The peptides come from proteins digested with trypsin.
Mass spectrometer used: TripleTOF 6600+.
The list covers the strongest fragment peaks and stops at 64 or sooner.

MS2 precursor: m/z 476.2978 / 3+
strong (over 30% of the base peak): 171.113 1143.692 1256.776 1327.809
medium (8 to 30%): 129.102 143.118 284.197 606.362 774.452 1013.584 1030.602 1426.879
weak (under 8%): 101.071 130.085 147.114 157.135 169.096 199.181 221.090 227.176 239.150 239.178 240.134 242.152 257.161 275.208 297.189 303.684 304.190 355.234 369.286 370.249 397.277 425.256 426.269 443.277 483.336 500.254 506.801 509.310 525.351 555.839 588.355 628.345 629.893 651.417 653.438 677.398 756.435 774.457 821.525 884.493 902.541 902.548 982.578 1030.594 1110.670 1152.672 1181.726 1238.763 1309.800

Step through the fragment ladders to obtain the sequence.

Precursor neutral mass is 1425.872 Da (m/z 476.2978, charge state 3+).

y series, C-terminal residue first, counted from water plus a proton (19.018):
y1 147.114: +128.096 = K
y2 275.208: +128.094 = K
y4 509.310: +234.102 = a gap that fits A + Y, or F + S, or H + P (order open)
y5 606.362: +97.052 = P
y6 677.398: +71.036 = A
y7 774.452: +97.054 = P
y8 902.548: +128.096 = K
y9 1030.602: +128.054 = Q
y10 1143.692: +113.090 = L/I
y11 1256.776: +113.084 = L/I
y12 1327.809: +71.033 = A
Whole peptide (MH+) minus the last y ion: 99.07 = V

b series, read from the N-terminus, beginning at a proton (1.007):
b2 171.113: +170.106 = a gap that fits A + V, or G + L/I (order open)
b3 284.197: +113.084 = L/I
b4 397.277: +113.080 = L/I
b6 653.438: +256.161 = a gap that fits K + Q (order open)
b8 821.525: +168.087 = a gap that fits A + P (order open)
b? 1152.672: +331.147 = a stretch of undetermined residues
Interval from the last b ion to the full peptide (MH+ less H2O): 256.20 = possibly K + K

That gives VALLQKPAP[234.102]KK; these steps do not settle the rest. Any L could be I.

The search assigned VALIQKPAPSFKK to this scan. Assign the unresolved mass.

- SF: calculated 234.100, observed 234.102
The whole peptide comes to 1425.871 Da, against 1425.872 measured.

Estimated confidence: secure, 99%
Annotation: 147.114 y1; 275.208 y2; 509.310 y4; 606.362 y5; 303.684 y5++; 677.398 y6; 774.452 y7; 902.548 y8; 1030.602 y9; 1143.692 y10; 1256.776 y11; 1327.809 y12; 443.277 y12+++; 171.113 b2; 284.197 b3; 397.277 b4; 653.438 b6; 821.525 b8; 1152.672 b11; 129.102 y1-H2O; 130.085 y1-NH3; 588.355 y5-H2O; 756.435 y7-H2O; 1013.584 y9-NH3; 506.801 y9-H2O++; 1238.763 y11-H2O; 1309.800 y12-H2O; 143.118 a2; 369.286 a4; 1426.879 parent; 169.096 PA internal; 199.181 LI-CO internal; 227.176 LI internal; 242.152 IQ internal; 257.161 QK internal; 355.234 LIQ internal; 426.269 ALIQ internal; 500.254 PAPSF internal; 628.345 PAPSFK internal; 101.071 immonium Q